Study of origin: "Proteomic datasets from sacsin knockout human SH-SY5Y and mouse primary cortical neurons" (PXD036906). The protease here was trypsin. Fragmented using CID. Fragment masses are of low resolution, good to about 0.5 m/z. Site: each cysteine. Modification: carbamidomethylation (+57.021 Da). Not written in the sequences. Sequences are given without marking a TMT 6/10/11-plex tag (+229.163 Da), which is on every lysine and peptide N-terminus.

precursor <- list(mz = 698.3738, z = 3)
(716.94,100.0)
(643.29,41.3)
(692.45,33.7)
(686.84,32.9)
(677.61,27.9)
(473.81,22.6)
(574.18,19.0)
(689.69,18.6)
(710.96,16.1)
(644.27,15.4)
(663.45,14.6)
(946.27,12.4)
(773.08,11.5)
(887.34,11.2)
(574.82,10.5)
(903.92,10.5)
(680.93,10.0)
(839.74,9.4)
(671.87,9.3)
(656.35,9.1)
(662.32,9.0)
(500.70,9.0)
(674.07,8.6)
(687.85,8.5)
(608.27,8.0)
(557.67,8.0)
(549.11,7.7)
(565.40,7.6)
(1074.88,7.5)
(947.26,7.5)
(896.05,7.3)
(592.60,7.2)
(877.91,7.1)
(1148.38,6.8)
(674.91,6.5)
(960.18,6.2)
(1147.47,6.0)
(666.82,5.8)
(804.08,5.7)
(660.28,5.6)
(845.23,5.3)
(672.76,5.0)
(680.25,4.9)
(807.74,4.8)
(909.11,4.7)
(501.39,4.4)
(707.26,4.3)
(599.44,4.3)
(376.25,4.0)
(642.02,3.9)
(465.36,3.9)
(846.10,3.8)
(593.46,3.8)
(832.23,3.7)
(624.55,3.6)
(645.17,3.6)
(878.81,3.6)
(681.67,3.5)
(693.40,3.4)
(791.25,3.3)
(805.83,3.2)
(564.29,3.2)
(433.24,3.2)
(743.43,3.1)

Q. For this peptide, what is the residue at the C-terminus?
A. Residue: arginine (R).

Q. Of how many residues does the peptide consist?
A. Peptide length = 17 residues.

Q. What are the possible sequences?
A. {"TELSGQTPATSELNFLR": 0.99}

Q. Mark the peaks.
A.
473.81: b7^2
549.11: y4
557.67: b9^2
574.18: y10^2
608.27: b10^2
660.28: b4
662.32: y5
692.45: parent-H2O^3
773.08: b13^2 or y6-H2O
791.25: y6
845.23: b6
903.92: b15^2
946.27: b7
947.26: b7+i
1147.47: y10

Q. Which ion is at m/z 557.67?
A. Peak m/z 557.67 -> b9^2: the first 9 residues (TELSGQTPA), charge 2+.

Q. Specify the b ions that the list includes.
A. b4, b6, b7, b9, b10 and b15.

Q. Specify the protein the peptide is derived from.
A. FERM domain-containing protein 5 (Frmd5, Q6P5H6), residues 181 to 197.

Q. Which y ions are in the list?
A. y4, y5, y6 and y10.